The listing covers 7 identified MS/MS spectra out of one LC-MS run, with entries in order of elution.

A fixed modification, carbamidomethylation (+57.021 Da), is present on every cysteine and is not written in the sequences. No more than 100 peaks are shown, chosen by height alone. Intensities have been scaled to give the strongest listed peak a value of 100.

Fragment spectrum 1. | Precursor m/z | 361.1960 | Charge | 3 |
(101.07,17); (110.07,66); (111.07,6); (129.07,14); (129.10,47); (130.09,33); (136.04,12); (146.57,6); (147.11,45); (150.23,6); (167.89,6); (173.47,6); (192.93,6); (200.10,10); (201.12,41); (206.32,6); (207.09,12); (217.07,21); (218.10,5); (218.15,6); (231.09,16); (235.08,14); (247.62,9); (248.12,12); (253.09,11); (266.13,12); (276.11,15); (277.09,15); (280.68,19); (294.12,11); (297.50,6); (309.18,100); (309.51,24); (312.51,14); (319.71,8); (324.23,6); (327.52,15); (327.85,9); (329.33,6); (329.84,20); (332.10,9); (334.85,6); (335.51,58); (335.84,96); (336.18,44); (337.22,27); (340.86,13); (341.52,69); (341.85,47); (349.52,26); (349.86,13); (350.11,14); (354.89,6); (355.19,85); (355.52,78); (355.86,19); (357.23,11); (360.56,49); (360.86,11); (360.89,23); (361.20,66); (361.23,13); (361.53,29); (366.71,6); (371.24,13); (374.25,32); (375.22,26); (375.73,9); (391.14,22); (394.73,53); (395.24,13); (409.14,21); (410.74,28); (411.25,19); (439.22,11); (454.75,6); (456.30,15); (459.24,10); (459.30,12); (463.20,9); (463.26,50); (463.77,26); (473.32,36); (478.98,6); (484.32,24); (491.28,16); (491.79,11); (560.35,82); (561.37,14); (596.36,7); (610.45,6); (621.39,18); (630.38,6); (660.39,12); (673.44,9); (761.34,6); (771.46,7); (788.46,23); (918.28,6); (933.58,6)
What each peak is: y1 +K = 147.11; y2 +A = 218.15; y3 +R = 374.25; y4 +V = 473.32; y5 +S = 560.35; y5++ = 280.68; y6 +L = 673.44; y6++ = 337.22; y7 +D = 788.46; y7++ = 394.73; y8++ +H = 463.26; y8+++ = 309.18; b2 +[+42.0106]-NH = 294.12; b3 +D = 409.14; y1-H2O = 129.10; y1-NH3 = 130.09; y2-NH3 = 201.12; y3-NH3 = 357.23; y4-NH3 = 456.30; y8-NH3++ = 454.75; b2-H2O = 276.11; b2-NH3 = 277.09; b3-H2O = 391.14; a1 = 129.07; a2 = 266.13; precursor-H2O+++ = 355.19; precursor+++ = 361.20; internal HD = 253.09; imm H = 110.07; imm H M+1 = 111.07; y8+++ M+1 = 309.51; precursor+++ M+1 = 361.53; y8++ M+1 = 463.77
Call: [+42.0106]-NHDLSVRAK
Confidence in the match: almost certain, 99%
Monoisotopic mass: 1080.5676 Da
Share of listed intensity explained: 48%
Organism: Homo sapiens

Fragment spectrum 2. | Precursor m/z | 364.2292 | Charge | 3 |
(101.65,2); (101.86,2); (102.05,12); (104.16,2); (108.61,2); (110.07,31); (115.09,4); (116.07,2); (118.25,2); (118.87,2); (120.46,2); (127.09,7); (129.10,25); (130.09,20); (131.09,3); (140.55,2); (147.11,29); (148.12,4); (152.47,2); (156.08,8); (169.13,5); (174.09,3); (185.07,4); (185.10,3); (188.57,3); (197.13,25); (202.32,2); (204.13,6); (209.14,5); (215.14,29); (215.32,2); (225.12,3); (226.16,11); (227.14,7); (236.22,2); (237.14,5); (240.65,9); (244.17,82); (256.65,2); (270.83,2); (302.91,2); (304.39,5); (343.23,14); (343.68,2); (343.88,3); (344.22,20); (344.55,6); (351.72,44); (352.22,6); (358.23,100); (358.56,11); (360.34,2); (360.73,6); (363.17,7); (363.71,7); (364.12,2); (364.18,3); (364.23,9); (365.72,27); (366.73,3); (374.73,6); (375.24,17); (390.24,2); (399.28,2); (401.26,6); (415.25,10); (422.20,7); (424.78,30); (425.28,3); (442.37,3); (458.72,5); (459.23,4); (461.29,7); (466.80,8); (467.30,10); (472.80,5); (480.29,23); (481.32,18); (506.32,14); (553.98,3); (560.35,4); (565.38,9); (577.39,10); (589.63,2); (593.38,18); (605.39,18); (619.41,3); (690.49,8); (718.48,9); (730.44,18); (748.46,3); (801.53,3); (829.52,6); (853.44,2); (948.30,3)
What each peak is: y1 +K = 147.11; y2 +P = 244.17; y3 +V = 343.23; y4 +H = 480.29; y4++ = 240.65; y5 +I = 593.38; y6++ +R = 375.24; y7++ +V = 424.78; y8++ +L = 481.32; b6++ = 374.73; y1-H2O = 129.10; y1-NH3 = 130.09; y2-H2O = 226.16; y2-NH3 = 227.14; b2-H2O = 225.12; b6-H2O = 730.44; b7-H2O++ = 415.25; a1 = 102.05; a2 = 215.14; precursor-H2O+++ = 358.23; internal VP-CO = 169.13; internal VP = 197.13; internal HV-CO = 209.14; internal HV = 237.14; internal VRIH = 506.32; imm H = 110.07; y1-NH3 M+1 = 131.09; y1 M+1 = 148.12; precursor-H2O+++ M+1 = 358.56; y7++ M+1 = 425.28
Call: ELVRIHVPK
Confidence in the match: almost certain, 99%
Monoisotopic mass: 1089.6659 Da
Share of listed intensity explained: 62%
Organism: Homo sapiens

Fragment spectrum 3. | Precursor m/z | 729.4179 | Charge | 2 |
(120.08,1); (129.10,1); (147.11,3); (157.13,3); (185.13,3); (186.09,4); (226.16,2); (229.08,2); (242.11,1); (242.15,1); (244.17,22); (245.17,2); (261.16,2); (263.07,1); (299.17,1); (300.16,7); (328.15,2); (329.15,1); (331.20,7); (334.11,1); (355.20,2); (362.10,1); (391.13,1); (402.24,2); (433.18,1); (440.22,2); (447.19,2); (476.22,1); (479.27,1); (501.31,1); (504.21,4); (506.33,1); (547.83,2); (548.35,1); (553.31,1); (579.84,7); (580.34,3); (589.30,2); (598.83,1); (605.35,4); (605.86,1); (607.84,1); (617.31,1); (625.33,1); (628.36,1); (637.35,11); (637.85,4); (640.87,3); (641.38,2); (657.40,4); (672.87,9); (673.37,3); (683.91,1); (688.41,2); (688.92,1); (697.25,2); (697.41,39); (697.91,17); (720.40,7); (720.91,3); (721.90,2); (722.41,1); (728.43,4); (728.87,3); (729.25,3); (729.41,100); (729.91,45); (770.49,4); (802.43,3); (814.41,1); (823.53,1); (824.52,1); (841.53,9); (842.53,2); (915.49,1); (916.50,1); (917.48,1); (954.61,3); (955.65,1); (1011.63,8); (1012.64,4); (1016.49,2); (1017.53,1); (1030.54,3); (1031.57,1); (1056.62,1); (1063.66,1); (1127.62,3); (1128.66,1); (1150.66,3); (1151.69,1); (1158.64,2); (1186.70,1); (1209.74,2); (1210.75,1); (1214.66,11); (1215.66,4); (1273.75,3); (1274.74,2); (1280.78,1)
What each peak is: y1 +K = 147.11; y2 +P = 244.17; y3 +S = 331.20; y4 +A = 402.24; y6 +RV = 657.40; y7 +I = 770.49; y8 +A = 841.53; y9 +I = 954.61; y10 +G = 1011.63; y11++ +M[+15.9949] = 579.84; y12++ +D = 637.35; y13++ +A = 672.87; b2 +LA = 185.13; b3 +D = 300.16; b4 +M[+15.9949] = 447.19; b5 +G = 504.21; b9++ = 479.27; b11 +VA = 1127.62; b12 +S = 1214.66; y1-H2O = 129.10; y2-H2O = 226.16; y12-CH4SO++ = 605.35; y13-CH4SO++ = 640.87; b5-CH4SO = 440.22; b12-CH4SO = 1150.66; b12-H2O++ = 598.83; a2 = 157.13; a5 = 476.22; precursor-CH4SO++ = 697.41; precursor-H2O++ = 720.40; precursor++ = 729.41; internal GIA = 242.15; internal DM[+15.9949] = 263.07; internal ADM[+15.9949] = 334.11; internal VASP = 355.20; internal ADM[+15.9949]G = 391.13; internal DM[+15.9949]GI = 433.18; y2 M+1 = 245.17; y11++ M+1 = 580.34; y12++ M+1 = 637.85; y13++ M+1 = 673.37; precursor-CH4SO++ M+1 = 697.91; precursor-H2O++ M+1 = 720.91; precursor++ M+1 = 729.91; y8 M+1 = 842.53; y10 M+1 = 1012.64; b12 M+1 = 1215.66
Call: LADM[+15.9949]GIAIRVASPK
Confidence in the match: highly likely, 90%
Monoisotopic mass: 1456.8072 Da
Share of listed intensity explained: 82%
Organism: Homo sapiens

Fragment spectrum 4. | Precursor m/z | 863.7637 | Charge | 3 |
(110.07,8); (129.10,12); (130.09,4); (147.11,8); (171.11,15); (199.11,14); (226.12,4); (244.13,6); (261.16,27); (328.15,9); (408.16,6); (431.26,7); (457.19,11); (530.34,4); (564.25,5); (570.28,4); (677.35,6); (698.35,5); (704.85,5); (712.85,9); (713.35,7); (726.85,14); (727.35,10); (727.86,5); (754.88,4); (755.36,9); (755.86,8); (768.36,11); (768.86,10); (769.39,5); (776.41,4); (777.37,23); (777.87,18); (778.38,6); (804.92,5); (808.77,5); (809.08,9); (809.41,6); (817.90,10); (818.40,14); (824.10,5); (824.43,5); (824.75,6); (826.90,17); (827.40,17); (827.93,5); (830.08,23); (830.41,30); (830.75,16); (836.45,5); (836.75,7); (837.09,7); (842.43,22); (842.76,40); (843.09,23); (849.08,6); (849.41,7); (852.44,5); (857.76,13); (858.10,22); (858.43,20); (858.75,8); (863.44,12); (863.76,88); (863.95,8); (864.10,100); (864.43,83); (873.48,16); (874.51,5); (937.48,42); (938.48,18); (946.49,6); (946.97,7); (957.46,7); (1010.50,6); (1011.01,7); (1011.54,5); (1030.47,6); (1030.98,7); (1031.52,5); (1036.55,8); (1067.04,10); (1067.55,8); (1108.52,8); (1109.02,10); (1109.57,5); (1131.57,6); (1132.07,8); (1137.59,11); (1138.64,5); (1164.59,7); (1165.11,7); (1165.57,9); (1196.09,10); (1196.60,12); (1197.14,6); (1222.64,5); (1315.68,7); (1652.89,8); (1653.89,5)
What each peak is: y1 +K = 147.11; y2 +N = 261.16; y4 +GI = 431.26; y5 +V = 530.34; y8 +PYM[+15.9949] = 937.48; y9 +V = 1036.55; y10 +T = 1137.59; y16++ = 946.49; y17++ +Q = 1010.50; y18++ +L = 1067.04; y19++ +E = 1131.57; y20++ +E = 1196.09; y21+++ +P = 830.08; b2 +TP = 199.11; b3 +E = 328.15; b4 +E = 457.19; b5 +L = 570.28; b12++ = 726.85; b13++ +T = 777.37; b14++ +V = 826.90; b17++ +PYM[+15.9949] = 1030.47; b19++ +VG = 1108.52; y1-H2O = 129.10; y1-NH3 = 130.09; y2-NH3 = 244.13; y8-CH4SO = 873.48; b13-H2O++ = 768.36; b14-H2O++ = 817.90; b14-NH3++ = 818.40; a2 = 171.11; precursor-CH4SO+++ = 842.43; precursor-H2O+++ = 857.76; precursor-NH3+++ = 858.10; precursor+++ = 863.76; internal PYM[+15.9949] = 408.16; imm H = 110.07; b12++ M+1 = 727.35; b13-H2O++ M+1 = 768.86; b13++ M+1 = 777.87; b14++ M+1 = 827.40; y21+++ M+1 = 830.41; y21+++ M+2 = 830.75; precursor-CH4SO+++ M+1 = 842.76; precursor-CH4SO+++ M+2 = 843.09; precursor-NH3+++ M+1 = 858.43; precursor-NH3+++ M+2 = 858.75; precursor+++ M+1 = 864.10; precursor+++ M+2 = 864.43; y8 M+1 = 938.48; y17++ M+1 = 1011.01; b17++ M+1 = 1030.98; b19++ M+1 = 1109.02; y19++ M+1 = 1132.07; y20++ M+1 = 1196.60
Call: TPEELQAERNFHTVPYM[+15.9949]VGINK
Confidence in the match: almost certain, 99%
Monoisotopic mass: 2588.2693 Da
Share of listed intensity explained: 77%
Organism: Homo sapiens

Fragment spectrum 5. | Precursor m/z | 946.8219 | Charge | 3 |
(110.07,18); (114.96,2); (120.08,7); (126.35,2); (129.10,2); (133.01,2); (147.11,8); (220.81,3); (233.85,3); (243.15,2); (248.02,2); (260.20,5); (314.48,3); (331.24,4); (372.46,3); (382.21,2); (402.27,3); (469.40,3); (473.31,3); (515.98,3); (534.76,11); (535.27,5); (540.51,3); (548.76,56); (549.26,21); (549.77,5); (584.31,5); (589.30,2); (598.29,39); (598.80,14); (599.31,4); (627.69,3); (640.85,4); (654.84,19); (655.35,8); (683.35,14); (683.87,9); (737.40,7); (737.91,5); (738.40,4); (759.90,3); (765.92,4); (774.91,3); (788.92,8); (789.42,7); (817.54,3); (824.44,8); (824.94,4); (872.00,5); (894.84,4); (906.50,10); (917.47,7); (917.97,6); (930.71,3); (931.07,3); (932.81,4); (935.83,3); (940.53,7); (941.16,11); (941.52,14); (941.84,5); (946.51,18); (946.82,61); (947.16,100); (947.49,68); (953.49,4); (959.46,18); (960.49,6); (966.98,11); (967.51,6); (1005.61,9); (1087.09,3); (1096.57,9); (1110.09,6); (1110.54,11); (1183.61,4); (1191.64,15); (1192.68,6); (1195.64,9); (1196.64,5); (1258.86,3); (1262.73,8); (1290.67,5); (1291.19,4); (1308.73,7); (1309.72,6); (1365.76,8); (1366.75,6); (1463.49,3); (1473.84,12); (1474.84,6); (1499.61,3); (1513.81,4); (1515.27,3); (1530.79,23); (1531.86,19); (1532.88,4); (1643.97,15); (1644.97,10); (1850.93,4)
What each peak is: y1 +K = 147.11; y2 +L = 260.20; y3 +A = 331.24; y4 +A = 402.27; y5 +A = 473.31; y9 = 906.50; y12 +GEV = 1191.64; y16 = 1530.79; b8 = 959.46; b9++ +H = 548.76; b10++ +V = 598.29; b11++ +L = 654.84; b12++ +G = 683.35; b18++ = 966.98; y1-H2O = 129.10; precursor+++ = 946.82; imm H = 110.07; imm F = 120.08; b9++ M+1 = 549.26; b9++ M+2 = 549.77; b10++ M+1 = 598.80; precursor+++ M+1 = 947.16; precursor+++ M+2 = 947.49
Call: [+42.0106]-DNERVVGFHVLGPNAGEVTQGFAAALK
Confidence in the match: highly likely, 90%
Monoisotopic mass: 2837.4460 Da
Share of listed intensity explained: 55%
Organism: Homo sapiens

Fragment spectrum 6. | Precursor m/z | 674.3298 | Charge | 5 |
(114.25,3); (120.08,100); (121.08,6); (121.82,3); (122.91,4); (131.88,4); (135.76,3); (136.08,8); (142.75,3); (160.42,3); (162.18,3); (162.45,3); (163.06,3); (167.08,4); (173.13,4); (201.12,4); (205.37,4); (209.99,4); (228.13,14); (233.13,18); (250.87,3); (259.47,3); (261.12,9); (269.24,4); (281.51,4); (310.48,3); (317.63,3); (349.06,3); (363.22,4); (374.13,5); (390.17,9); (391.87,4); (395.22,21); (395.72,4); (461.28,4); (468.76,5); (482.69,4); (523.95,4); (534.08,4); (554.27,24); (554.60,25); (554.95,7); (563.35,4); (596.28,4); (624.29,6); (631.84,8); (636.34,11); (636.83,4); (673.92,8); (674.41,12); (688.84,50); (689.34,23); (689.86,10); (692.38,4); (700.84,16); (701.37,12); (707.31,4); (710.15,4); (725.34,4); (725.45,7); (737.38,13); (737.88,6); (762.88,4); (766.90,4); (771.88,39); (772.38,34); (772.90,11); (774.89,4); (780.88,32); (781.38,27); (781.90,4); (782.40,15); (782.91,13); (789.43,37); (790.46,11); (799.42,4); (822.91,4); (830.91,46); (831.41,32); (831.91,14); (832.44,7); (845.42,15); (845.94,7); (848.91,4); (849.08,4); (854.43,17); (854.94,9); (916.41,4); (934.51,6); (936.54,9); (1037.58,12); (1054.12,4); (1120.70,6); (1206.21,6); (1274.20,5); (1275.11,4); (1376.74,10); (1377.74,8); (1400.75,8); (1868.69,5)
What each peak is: y5 = 692.38; y6 +P = 789.43; y6++ = 395.22; y7++ +F = 468.76; y10++ +SFT = 636.34; y11++ +E = 700.84; y13++ +PY = 830.91; y13+++ = 554.27; b2 +LN = 228.13; b11++ = 688.84; b12++ +P = 737.38; b13++ +S = 780.88; b14++ +F = 854.43; y6-CH4SO++ = 363.22; b13-H2O++ = 771.88; b14-H2O++ = 845.42; internal PY-CO = 233.13; internal PY = 261.12; internal ELM[+15.9949] = 390.17; imm F = 120.08; imm Y = 136.08; imm F M+1 = 121.08; y6++ M+1 = 395.72; y13+++ M+1 = 554.60; b11++ M+1 = 689.34; b12++ M+1 = 737.88; b13-H2O++ M+1 = 772.38; b13++ M+1 = 781.38; y13++ M+1 = 831.41; y13++ M+2 = 831.91
Call: LNVFHWHLVDDPSFPYESFTFPELM[+15.9949]RK
Confidence in the match: highly likely, 90%
Monoisotopic mass: 3366.6172 Da
Share of listed intensity explained: 63%
Organism: Homo sapiens

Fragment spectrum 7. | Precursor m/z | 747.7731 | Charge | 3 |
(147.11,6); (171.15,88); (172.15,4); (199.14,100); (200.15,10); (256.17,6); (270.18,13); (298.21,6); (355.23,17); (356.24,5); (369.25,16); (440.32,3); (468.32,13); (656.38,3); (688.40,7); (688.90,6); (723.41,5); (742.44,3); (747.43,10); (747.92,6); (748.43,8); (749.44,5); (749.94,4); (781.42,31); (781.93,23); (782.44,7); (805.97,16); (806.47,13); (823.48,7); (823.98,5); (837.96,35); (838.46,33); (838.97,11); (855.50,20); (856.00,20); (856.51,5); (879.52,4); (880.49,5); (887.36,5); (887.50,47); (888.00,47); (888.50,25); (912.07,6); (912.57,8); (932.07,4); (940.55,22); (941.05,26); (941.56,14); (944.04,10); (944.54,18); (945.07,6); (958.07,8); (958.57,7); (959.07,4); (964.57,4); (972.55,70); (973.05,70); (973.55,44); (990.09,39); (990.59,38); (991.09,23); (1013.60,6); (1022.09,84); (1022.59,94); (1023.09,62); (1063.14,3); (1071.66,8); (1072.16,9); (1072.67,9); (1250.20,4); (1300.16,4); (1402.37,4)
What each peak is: y1 +K = 147.11; y12++ = 781.42; y13++ +L = 837.96; y14++ +V = 887.50; y15++ +I = 944.04; y16++ +G = 972.55; y17++ +V = 1022.09; b2 +VV = 199.14; b3 +V = 298.21; b4 +G = 355.23; b5 +I = 468.32; y3-H2O = 356.24; y13-CH4SO++ = 805.97; y14-CH4SO++ = 855.50; y16-CH4SO++ = 940.55; y17-CH4SO++ = 990.09; a2 = 171.15; a5 = 440.32; internal VVG = 256.17; internal VGI = 270.18; internal VVGI = 369.25; a2 M+1 = 172.15; b2 M+1 = 200.15; y12++ M+1 = 781.93; y13-CH4SO++ M+1 = 806.47; y13++ M+1 = 838.46; y13++ M+2 = 838.97; y14-CH4SO++ M+1 = 856.00; y14++ M+1 = 888.00; y14++ M+2 = 888.50; y16-CH4SO++ M+1 = 941.05; y16-CH4SO++ M+2 = 941.56; y15++ M+1 = 944.54; y16++ M+1 = 973.05; y16++ M+2 = 973.55; y17-CH4SO++ M+1 = 990.59; y17-CH4SO++ M+2 = 991.09; y17++ M+1 = 1022.59; y17++ M+2 = 1023.09
Call: VVVGIVLWNIFNRM[+15.9949]PIARK
Confidence in the match: highly likely, 90%
Monoisotopic mass: 2240.2980 Da
Share of listed intensity explained: 87%
Organism: Homo sapiens

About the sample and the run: The sample originates from Homo sapiens. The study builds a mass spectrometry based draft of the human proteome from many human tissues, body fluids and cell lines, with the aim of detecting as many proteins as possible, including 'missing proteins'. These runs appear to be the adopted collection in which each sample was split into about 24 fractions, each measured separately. Digestion protease: trypsin. Ions fragmented via HCD.